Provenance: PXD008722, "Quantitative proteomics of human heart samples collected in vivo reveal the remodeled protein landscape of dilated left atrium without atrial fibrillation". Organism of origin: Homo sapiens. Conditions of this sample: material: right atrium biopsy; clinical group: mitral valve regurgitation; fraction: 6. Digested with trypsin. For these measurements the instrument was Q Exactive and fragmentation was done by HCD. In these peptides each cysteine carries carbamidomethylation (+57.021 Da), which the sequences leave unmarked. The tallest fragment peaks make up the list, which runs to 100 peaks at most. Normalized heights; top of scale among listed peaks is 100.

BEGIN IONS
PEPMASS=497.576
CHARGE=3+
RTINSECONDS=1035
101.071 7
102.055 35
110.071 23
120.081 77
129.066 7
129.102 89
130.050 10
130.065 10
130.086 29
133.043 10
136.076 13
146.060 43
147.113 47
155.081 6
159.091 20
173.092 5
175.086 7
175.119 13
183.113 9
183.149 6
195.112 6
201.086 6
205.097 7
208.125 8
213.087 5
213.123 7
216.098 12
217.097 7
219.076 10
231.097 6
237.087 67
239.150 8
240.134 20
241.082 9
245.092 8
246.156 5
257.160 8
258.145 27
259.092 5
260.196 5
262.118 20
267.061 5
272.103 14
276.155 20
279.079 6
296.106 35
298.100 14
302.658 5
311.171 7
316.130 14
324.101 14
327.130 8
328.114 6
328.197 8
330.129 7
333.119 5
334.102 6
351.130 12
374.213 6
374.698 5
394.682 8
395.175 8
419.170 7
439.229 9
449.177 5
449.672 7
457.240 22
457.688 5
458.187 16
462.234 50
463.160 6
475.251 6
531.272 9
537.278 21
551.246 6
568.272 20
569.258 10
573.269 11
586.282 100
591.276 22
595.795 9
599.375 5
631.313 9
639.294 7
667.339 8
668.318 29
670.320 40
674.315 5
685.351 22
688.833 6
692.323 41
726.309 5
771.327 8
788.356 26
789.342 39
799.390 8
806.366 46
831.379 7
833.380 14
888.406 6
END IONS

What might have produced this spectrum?
KQAEEVNTEWEK
Confidence in the match: near certain

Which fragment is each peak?
- 101.071: imm(Q)
- 102.055: imm(E)
- 120.081: b2-H2O 2+
- 129.102: y1-H2O
- 130.086: y1-NH3
- 147.113: y1
- 159.091: imm(W)
- 173.092: int AE-CO
- 201.086: int AE
- 213.087: int TE-H2O
- 216.098: int NT
- 231.097: int TE
- 239.150: b2-H2O
- 240.134: b2-NH3
- 241.082: int EE-H2O
- 257.160: b2
- 258.145: y2-H2O
- 259.092: int EE
- 276.155: y2
- 311.171: b3-NH3
- 316.130: int EW
- 328.197: b3
- 330.129: int AEE
- 394.682: y6-H2O 2+
- 395.175: y6-NH3 2+
- 439.229: b4-H2O
- 457.240: b4
- 458.187: int QAEE
- 462.234: y3
- 568.272: b5-H2O
- 569.258: b5-NH3
- 573.269: y4-H2O
- 586.282: b5
- 591.276: y4
- 667.339: b6-H2O
- 668.318: b6-NH3
- 674.315: y5-H2O
- 685.351: b6
- 692.323: y5
- 788.356: y6-H2O
- 789.342: y6-NH3
- 799.390: b7
- 806.366: y6
- 888.406: y7-NH3

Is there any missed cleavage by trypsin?
Missed sites: 1, after K1.